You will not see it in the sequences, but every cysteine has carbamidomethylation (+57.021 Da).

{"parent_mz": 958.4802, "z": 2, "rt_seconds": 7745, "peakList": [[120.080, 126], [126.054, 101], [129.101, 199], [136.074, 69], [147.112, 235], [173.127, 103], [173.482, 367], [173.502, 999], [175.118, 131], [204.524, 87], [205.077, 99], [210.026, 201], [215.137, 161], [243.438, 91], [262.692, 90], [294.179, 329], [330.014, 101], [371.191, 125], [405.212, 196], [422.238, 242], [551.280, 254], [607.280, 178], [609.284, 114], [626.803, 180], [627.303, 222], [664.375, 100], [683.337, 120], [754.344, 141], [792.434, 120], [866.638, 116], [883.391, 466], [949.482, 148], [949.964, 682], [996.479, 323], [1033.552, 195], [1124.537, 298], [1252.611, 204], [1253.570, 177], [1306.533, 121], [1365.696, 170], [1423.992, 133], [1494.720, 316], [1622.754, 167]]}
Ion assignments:
- 147.112: y1
- 294.179: y2
- 422.238: y3
- 551.280: y4
- 664.375: y5
- 792.434: y6
- 1033.552: y8
- 607.280: b5
- 754.344: b6
- 883.391: b7
- 996.479: b8
- 1124.537: b9
- 1252.611: b10
- 626.803: b10++
- 1365.696: b11
- 683.337: b11++
- 1494.720: b12
- 1622.754: b13
- 129.101: y1-H2O
- 405.212: y3-NH3
- 949.482: p-H2O++
- 949.964: p-NH3++
- 371.191: internal-ELQ
- 120.080: imm. F
- 627.303: b10++ 13C
Peptide matches:
1. RFSSEFELQQLEQFK	0.99
Elemental formula: C87H130N22O27; Calculated mass: 1914.9476 Da; Explained intensity: 64%; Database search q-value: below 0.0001; Protein's organism: Mus musculus; Observed mass: 1914.946 Da; Stretches of unproven order: R1-E5

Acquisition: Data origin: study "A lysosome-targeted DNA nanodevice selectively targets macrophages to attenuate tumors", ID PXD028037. Species: Mus musculus. Digest: trypsin. Recorded with HCD fragmentation (instrument: Orbitrap Fusion Lumos).